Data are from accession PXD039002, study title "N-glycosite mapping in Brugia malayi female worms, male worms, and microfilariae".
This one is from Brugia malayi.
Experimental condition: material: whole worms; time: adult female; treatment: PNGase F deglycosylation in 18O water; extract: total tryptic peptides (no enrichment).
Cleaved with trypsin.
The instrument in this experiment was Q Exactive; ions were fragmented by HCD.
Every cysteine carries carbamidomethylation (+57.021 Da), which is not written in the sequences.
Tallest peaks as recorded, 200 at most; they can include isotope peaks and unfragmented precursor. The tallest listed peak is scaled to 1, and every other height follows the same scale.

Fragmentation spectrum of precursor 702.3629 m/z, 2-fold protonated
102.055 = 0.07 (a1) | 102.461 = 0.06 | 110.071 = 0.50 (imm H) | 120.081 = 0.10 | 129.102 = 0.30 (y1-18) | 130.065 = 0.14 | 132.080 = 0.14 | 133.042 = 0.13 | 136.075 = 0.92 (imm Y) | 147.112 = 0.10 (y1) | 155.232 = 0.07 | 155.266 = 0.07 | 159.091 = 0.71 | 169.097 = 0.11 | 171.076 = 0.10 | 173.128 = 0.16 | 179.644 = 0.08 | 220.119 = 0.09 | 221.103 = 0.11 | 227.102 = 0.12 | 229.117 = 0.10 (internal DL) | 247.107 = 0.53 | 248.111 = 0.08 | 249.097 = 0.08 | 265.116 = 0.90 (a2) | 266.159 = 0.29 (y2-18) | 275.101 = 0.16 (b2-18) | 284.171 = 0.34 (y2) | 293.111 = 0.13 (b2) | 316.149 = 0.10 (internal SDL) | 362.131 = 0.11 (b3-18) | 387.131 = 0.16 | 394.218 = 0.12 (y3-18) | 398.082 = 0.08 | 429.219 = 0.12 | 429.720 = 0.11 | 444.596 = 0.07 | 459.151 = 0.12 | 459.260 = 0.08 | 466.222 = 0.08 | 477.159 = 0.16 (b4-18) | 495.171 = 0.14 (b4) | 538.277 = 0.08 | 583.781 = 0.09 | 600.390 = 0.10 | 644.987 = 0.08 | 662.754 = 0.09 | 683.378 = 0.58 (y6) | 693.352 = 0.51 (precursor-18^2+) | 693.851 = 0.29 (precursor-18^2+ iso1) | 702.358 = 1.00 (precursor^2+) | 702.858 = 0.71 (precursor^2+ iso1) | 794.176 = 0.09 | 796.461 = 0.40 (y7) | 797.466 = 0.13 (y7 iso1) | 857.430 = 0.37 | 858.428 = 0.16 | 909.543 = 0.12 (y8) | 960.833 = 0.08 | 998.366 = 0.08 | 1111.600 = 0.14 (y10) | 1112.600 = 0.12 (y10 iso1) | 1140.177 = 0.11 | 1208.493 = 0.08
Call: EYSDLISALQHK
P(correct): 99%
Not ruled out: none
Theoretical neutral mass: 1402.7092 Da
Precursor mass error: +1.4 ppm
Matched intensity: 62%
Backbone bonds with an ion: 6 of 11
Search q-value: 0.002